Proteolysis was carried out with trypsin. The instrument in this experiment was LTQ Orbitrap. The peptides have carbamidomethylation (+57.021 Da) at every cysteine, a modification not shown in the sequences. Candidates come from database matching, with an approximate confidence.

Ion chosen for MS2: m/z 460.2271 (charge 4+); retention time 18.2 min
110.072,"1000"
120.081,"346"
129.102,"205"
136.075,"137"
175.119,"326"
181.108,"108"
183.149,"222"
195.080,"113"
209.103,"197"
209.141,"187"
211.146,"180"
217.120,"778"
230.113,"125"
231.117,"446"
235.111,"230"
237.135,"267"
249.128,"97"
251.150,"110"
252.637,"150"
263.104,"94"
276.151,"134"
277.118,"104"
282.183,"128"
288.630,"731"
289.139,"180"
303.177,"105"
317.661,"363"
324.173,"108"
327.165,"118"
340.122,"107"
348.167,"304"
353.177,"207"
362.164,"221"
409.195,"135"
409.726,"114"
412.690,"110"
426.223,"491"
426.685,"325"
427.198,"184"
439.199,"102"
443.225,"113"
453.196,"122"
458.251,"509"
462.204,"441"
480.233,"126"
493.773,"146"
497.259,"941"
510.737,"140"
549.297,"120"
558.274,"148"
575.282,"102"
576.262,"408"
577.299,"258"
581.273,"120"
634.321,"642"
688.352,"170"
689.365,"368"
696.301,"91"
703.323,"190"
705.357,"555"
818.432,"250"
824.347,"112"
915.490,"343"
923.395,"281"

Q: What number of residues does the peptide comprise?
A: 16 amino acid residues.

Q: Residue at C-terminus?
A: Residue: arginine (R).

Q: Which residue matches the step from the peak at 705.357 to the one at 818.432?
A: The gap amounts to 113.075; the matching residue is leucine or isoleucine (L/I) at residue mass 113.084.

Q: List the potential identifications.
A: HVSHDFEAPLAHAHNR
ID confidence: confident
Lower-ranked matches: none

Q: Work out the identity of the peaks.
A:
mz,ion
110.072,immonium H
497.259,y4
288.630,b5++
634.321,y5
705.357,y6
458.251,y8++
426.223,y3
231.117,b4++
462.204,b8++
576.262,b5
317.661,y5++
120.081,immonium F
915.490,y8
175.119,y1
426.685,b7++
923.395,b8
237.135,b2
818.432,y7
235.111,int DF-CO
183.149,int PL-CO
362.164,b6++
353.177,y6++
209.103,int AH
209.141,a2
211.146,int PL
558.274,b10-H2O++
493.773,y9++
510.737,b9++
409.195,y3-NH3
282.183,int APL
480.233,y4-NH3
453.196,b8-H2O++
409.726,y7++
181.108,int AH-CO
324.173,b3
277.118,int FE
263.104,int DF

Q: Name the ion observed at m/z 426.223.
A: mz=426.223; ion=y3; description=the last 3 residues (HNR), charge 1+

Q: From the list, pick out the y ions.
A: y1, y3, y4, y5, y6, y7, y8 and y9.